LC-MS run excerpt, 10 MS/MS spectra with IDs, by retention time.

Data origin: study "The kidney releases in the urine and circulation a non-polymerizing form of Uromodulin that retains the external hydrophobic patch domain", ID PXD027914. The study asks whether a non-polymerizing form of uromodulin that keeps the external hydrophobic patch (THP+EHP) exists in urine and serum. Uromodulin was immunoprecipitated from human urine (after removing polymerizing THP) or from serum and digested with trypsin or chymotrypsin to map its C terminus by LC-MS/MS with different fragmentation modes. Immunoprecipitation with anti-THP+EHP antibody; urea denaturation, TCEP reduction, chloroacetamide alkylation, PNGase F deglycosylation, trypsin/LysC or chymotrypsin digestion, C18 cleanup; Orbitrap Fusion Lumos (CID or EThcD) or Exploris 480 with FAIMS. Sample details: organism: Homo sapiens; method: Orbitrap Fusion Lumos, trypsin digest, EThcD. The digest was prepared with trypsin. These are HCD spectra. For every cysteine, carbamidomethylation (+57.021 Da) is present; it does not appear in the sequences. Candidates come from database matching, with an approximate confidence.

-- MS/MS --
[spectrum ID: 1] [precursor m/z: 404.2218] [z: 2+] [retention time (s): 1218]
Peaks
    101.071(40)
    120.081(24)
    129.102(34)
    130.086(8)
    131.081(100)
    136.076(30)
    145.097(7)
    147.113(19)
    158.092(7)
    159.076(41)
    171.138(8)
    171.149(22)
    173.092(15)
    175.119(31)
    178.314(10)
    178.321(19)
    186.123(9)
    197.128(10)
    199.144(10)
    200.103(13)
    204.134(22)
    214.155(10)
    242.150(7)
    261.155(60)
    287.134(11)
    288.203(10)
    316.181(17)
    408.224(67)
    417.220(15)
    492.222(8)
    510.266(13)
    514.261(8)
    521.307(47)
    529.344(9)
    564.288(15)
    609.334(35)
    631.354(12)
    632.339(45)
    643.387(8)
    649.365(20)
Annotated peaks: 147.113 y1 | 204.134 y2 | 261.155 y3 | 408.224 y4 | 521.307 y5 | 649.365 y6 | 159.076 b2 | 287.134 b3 | 129.102 y1-H2O | 130.086 y1-NH3 | 186.123 y2-H2O | 632.339 y6-NH3 | 131.081 a2 | 200.103 int AQ | 214.155 int QL-CO | 242.150 int QL | 101.071 Imm-Q | 120.081 Imm-F
Top hit: SAQLFGGK (99%)

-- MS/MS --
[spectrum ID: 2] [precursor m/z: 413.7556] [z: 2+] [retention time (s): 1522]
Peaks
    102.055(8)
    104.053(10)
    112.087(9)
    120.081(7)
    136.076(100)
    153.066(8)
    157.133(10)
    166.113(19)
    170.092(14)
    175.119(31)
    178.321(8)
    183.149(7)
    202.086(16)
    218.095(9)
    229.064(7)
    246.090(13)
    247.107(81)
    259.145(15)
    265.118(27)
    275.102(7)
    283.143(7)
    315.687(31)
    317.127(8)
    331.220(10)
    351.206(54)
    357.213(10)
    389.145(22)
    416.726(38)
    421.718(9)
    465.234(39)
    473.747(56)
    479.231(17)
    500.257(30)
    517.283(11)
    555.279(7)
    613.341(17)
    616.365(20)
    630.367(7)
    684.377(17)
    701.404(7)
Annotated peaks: 616.365 y6 | 357.213 y7^2 | 183.149 a2
Top hit: LPPASLTK (90%)

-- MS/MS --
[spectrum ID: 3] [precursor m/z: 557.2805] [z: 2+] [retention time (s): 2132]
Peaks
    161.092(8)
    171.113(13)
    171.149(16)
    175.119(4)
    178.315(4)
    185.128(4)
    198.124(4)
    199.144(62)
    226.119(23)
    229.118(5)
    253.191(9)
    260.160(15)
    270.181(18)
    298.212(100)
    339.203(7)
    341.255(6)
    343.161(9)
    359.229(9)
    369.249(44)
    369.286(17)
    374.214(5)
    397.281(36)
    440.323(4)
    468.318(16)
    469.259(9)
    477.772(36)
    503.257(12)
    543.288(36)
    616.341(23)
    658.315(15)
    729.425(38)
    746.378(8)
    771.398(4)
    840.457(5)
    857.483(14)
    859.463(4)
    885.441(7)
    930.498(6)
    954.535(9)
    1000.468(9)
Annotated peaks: 175.119 y1 | 543.288 y5 | 658.315 y6 | 771.398 y7 | 885.441 y8 | 1000.468 y9 | 229.118 b2 | 343.161 b3
Top hit: IDNIDPEAAR (90%)
Probably mixed in: ASPQLLEQAR (2+), giving 374.214 y3 | 503.257 y4 | 616.341 y5 | 729.425 y6 | 857.483 y7 | 954.535 y8

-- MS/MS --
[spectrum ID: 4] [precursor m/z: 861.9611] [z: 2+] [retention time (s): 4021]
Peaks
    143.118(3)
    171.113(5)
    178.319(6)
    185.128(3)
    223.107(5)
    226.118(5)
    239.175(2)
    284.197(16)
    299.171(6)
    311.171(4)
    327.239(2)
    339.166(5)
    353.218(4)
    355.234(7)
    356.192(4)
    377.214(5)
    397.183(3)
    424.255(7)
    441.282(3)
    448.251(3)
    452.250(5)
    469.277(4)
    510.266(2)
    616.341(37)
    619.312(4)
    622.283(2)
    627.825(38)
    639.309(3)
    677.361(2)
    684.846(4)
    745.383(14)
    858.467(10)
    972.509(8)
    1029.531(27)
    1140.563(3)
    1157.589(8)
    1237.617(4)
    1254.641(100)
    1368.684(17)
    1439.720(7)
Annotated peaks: 377.214 y3 | 448.251 y4 | 616.341 y6 | 745.383 y7 | 858.467 y8 | 972.509 y9 | 1029.531 y10 | 1157.589 y11 | 1254.641 y12 | 627.825 y12^2 | 1368.684 y13 | 684.846 y13^2 | 1439.720 y14 | 171.113 b2 | 284.197 b3 | 355.234 b4 | 469.277 b5 | 1140.563 y11-NH3 | 1237.617 y12-NH3 | 619.312 y12-NH3^2 | 452.250 b5-NH3 | 677.361 b7-NH3 | 143.118 a2 | 327.239 a4 | 441.282 a5 | 185.128 int LA | 226.118 int PQ | 299.171 int LAN | 397.183 int NPQG | 510.266 int PQGNL | 639.309 int PQGNLE
Top hit: GILANPQGNLEPAATTR (99%)

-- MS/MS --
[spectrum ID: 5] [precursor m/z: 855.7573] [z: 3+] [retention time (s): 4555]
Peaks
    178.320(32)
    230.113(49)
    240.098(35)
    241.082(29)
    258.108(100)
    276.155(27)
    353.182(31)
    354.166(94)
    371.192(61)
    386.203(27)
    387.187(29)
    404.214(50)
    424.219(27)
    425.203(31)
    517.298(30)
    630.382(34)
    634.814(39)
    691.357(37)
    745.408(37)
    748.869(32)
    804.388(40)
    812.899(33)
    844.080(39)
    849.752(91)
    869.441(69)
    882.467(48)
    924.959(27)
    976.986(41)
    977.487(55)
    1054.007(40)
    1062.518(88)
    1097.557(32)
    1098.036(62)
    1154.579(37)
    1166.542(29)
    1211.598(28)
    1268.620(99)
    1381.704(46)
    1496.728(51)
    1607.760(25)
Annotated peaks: 276.155 y2 | 404.214 y3 | 517.298 y4 | 630.382 y5 | 745.408 y6 | 882.467 y7 | 1097.557 y9 | 1211.598 y10 | 1268.620 y11 | 634.814 y11^2 | 1381.704 y12 | 691.357 y12^2 | 1496.728 y13 | 748.869 y13^2 | 812.899 y14^2 | 869.441 y15^2 | 976.986 y17^2 | 1062.518 y19^2 | 1098.036 y20^2 | 1154.579 y21^2 | 258.108 b2 | 371.192 b3 | 386.203 y3-H2O | 387.187 y3-NH3 | 1607.760 y14-NH3 | 804.388 y14-NH3^2 | 924.959 y16-NH3^2 | 1054.007 y19-NH3^2 | 240.098 b2-H2O | 241.082 b2-NH3 | 353.182 b3-H2O | 354.166 b3-NH3 | 424.219 b4-H2O | 425.203 b4-NH3 | 1166.542 b11-H2O | 230.113 a2 | 849.752 precursor-H2O^3 | 977.487 y17^2 iso1
Top hit: QELAGNSQLQDLGNSQHDLIQEK (99%)

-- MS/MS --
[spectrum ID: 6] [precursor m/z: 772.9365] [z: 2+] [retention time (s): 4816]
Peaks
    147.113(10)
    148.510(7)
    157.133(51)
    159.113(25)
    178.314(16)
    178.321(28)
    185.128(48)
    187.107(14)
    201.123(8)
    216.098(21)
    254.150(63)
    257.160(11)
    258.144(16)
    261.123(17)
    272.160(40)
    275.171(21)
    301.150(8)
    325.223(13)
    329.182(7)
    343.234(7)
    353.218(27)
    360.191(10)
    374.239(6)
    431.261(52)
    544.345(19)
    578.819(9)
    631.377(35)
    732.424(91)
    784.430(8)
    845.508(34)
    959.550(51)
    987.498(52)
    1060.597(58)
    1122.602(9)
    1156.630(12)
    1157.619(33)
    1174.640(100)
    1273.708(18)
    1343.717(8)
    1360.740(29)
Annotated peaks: 147.113 y1 | 275.171 y2 | 374.239 y3 | 431.261 y4 | 544.345 y5 | 631.377 y6 | 732.424 y7 | 845.508 y8 | 959.550 y9 | 1060.597 y10 | 1174.640 y11 | 1273.708 y12 | 1360.740 y13 | 185.128 b2 | 272.160 b3 | 257.160 y2-H2O | 258.144 y2-NH3 | 1156.630 y11-H2O | 1157.619 y11-NH3 | 578.819 y11-H2O^2 | 1343.717 y13-NH3 | 254.150 b3-H2O | 353.218 b4-H2O | 157.133 a2 | 159.113 int SV-CO | 187.107 int SV | 201.123 int LS | 216.098 int NT | 301.150 int SVN | 329.182 int TNI
Top hit: ALSVNTNITSLGVQK (99%)

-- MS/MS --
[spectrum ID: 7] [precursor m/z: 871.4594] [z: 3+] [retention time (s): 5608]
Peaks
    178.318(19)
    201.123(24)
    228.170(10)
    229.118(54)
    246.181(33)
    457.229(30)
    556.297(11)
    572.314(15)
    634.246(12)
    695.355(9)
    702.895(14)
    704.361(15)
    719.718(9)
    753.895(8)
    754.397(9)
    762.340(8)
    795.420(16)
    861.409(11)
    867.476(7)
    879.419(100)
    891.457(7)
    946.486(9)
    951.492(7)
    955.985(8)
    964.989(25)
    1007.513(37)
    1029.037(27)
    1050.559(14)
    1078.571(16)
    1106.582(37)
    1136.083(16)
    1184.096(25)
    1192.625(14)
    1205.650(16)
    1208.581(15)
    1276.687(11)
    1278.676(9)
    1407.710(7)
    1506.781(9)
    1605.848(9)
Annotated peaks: 246.181 y2 | 879.419 y8 | 1007.513 y9 | 1106.582 y10 | 1205.650 y11 | 1276.687 y12 | 702.895 y13^2 | 891.457 y16^2 | 964.989 y17^2 | 1029.037 y18^2 | 1078.571 y19^2 | 1136.083 y20^2 | 1192.625 y21^2 | 795.420 y21^3 | 229.118 b2 | 457.229 b4 | 556.297 b5 | 946.486 b8 | 1208.581 b10 | 1407.710 b12 | 704.361 b12^2 | 1506.781 b13 | 753.895 b13^2 | 1605.848 b14 | 867.476 b15^2 | 1184.096 b21^2 | 228.170 y2-H2O | 861.409 y8-H2O | 955.985 y17-H2O^2 | 695.355 b12-H2O^2 | 201.123 a2 | 634.246 int PNSYGD | 754.397 b13^2 iso1
Top hit: VELDVKFDFDKAVVKPNSYGDVK (99%)

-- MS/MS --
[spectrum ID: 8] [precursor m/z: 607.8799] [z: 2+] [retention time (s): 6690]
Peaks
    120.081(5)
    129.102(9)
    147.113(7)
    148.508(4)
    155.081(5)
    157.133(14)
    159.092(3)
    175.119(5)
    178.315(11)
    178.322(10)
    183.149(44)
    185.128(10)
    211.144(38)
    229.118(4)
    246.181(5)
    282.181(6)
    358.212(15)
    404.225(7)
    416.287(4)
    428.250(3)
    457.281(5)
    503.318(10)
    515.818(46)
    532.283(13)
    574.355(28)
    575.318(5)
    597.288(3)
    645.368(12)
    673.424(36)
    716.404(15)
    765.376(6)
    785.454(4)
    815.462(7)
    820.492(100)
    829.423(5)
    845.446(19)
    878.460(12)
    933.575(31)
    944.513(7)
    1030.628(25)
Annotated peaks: 147.113 y1 | 246.181 y2 | 416.287 y4 | 503.318 y5 | 574.355 y6 | 673.424 y7 | 820.492 y8 | 933.575 y9 | 1030.628 y10 | 515.818 y10^2 | 185.128 b2 | 282.181 b3 | 129.102 y1-H2O | 157.133 a2 | 183.149 int PL-CO | 211.144 int PL | 358.212 int PLF | 457.281 int PLFV | 120.081 Imm-F
Top hit: LAPLFVASGLVK (99%)

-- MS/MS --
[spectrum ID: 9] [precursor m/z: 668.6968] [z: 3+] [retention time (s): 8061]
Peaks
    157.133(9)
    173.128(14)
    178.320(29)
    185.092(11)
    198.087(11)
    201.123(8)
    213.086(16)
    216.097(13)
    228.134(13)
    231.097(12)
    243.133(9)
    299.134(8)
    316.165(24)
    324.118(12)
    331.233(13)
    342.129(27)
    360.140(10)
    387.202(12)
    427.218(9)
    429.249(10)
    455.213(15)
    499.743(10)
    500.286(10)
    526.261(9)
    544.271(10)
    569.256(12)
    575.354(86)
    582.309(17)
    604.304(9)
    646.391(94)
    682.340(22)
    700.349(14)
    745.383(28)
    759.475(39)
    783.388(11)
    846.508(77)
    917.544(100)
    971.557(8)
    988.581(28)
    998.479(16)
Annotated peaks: 331.233 y3 | 575.354 y5 | 646.391 y6 | 759.475 y7 | 846.508 y8 | 917.544 y9 | 988.581 y10 | 231.097 b2 | 360.140 b3 | 700.349 b6 | 971.557 y10-NH3 | 213.086 b2-H2O | 342.129 b3-H2O | 455.213 b4-H2O | 569.256 b5-H2O | 682.340 b6-H2O | 783.388 b7-H2O | 998.479 b9-H2O | 173.128 int SI-CO | 198.087 int TN-H2O | 201.123 int SI | 216.097 int TN | 228.134 int LN | 243.133 int EL | 316.165 int APF | 387.202 int APFA | 429.249 int IAPF
Top hit: ETELNLTNTAASIAPFAIK (99%)

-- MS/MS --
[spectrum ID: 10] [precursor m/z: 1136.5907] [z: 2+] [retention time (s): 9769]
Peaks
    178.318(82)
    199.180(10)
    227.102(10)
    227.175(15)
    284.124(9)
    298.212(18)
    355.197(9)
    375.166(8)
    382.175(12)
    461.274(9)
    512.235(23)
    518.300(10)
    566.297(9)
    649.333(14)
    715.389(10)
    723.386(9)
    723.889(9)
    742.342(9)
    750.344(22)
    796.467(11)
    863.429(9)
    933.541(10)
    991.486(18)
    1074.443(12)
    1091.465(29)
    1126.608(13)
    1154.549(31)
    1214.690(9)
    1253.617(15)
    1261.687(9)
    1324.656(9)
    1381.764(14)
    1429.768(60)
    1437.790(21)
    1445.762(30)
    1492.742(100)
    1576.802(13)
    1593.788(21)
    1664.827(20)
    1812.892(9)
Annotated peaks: 750.344 y6 | 863.429 y7 | 991.486 y9 | 1154.549 y10 | 1253.617 y11 | 1324.656 y12 | 1492.742 y14 | 1593.788 y15 | 1664.827 y16 | 227.175 b2 | 298.212 b3 | 461.274 b4 | 199.180 a2 | 382.175 int AYF
Top hit: LIAYFATPAAVYGAICENLSK (99%)
Probably mixed in: TTDVTGNCELPEGVEMVM[+15.9949]PGDNIQMTVTLIK (3+), giving 933.541 y8 | 1091.465 b10 | 1429.768 y13 | 1576.802 y14